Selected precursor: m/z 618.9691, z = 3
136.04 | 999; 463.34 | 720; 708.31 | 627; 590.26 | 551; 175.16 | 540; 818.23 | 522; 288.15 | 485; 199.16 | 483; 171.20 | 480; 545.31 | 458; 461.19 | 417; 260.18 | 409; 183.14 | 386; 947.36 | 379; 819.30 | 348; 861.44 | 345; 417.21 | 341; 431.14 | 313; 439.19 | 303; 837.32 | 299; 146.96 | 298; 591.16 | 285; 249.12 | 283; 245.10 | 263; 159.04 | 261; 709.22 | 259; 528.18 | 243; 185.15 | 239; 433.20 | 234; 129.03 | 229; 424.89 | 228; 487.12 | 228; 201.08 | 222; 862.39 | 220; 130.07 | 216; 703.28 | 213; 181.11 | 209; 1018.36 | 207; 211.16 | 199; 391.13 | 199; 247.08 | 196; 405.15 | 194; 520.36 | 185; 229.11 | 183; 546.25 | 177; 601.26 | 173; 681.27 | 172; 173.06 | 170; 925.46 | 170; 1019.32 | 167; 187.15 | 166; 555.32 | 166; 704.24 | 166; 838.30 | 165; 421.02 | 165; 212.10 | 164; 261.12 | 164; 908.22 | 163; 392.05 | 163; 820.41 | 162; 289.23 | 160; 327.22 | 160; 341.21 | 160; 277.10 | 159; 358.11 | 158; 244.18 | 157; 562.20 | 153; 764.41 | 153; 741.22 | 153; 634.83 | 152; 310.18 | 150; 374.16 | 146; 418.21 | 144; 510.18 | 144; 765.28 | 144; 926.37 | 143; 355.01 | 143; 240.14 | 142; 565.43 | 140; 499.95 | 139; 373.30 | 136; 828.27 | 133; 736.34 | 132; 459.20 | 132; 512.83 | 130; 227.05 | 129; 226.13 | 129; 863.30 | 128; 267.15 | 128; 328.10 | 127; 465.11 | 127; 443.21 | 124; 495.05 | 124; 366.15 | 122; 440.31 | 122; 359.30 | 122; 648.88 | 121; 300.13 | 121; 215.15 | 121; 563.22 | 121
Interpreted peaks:
  136.04 Y immonium
  175.16 y1+
  288.15 y2+
  417.21 y3+
  443.21 b4-H2O+
  461.19 b4+
  528.18 y4-NH3+
  545.31 y4+
  546.25 y4+ 13C
  590.26 b5+
  591.16 b5+ 13C
  703.28 b6+
  708.31 y5+
  709.22 y5+ 13C
  818.23 b7+
  819.30 b7+ 13C
  837.32 y6+
  838.30 y6+ 13C
  947.36 b8+
  1018.36 b9+
  1019.32 b9+ 13C
Suggested sequence: [-17.0265]-QLVHELDEAEYQEIR
Chance of being right: 0.99
Molecular formula: C81H123N21O29 | Precursor mass error: +3.2 ppm | Explained intensity: 34% | Bonds covered: 11 of 14 | From protein: Proteasome activator complex subunit 1 (Psme1, P97371) | Taxon: Mus musculus

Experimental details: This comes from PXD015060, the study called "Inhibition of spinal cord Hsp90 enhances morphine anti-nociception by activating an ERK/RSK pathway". The specimen is from Mus musculus. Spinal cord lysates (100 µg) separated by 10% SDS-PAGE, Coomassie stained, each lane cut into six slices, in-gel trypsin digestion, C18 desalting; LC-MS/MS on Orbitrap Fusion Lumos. Recorded for this sample: material: spinal cord lysate; extract: SDS-PAGE gel slice, in-gel trypsin digest. These spectra were measured on Orbitrap Fusion Lumos. MS2 resolution: low (0.5 m/z tolerance).